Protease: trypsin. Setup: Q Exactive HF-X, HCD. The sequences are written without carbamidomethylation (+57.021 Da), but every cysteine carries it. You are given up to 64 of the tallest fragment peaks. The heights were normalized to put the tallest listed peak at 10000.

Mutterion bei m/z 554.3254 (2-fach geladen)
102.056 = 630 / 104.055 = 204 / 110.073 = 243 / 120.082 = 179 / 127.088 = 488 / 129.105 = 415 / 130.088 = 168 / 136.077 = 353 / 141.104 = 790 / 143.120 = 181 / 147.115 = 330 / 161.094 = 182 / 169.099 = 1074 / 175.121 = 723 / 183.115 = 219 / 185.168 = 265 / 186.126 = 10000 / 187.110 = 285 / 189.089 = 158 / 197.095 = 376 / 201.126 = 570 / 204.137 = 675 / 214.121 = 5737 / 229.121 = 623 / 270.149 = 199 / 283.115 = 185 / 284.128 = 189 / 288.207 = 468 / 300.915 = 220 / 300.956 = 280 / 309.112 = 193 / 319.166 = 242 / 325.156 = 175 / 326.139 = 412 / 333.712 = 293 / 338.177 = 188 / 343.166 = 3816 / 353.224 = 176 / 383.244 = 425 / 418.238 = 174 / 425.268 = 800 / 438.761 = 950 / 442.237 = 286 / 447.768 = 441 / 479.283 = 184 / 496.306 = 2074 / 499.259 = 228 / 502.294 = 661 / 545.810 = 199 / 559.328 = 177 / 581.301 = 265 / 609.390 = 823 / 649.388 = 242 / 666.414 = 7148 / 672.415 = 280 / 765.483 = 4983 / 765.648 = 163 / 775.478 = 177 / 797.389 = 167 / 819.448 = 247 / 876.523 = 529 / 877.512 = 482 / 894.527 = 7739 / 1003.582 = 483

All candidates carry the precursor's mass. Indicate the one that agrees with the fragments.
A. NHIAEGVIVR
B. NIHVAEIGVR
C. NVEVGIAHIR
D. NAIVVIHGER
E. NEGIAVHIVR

Best fit: C

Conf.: 99%
Peak assignments:
* 102.06 = Imm-E
* 110.07 = Imm-H
* 175.12 = y1
* 186.13 = a2
* 197.10 = b2-NH3
* 201.13 = int. VE-CO
* 214.12 = b2
* 229.12 = int. VE
* 288.21 = y2
* 325.16 = b3-H2O
* 326.14 = b3-NH3
* 333.71 = y6++
* 343.17 = b3
* 383.24 = y7++
* 425.27 = y3
* 438.76 = y8-H2O++
* 442.24 = b4
* 447.77 = y8++
* 479.28 = y4-NH3
* 496.31 = y4
* 499.26 = b5
* 545.81 = precursor-NH3++
* 609.39 = y5
* 649.39 = y6-NH3
* 666.41 = y6
* 765.48 = y7
* 876.52 = y8-H2O
* 894.53 = y8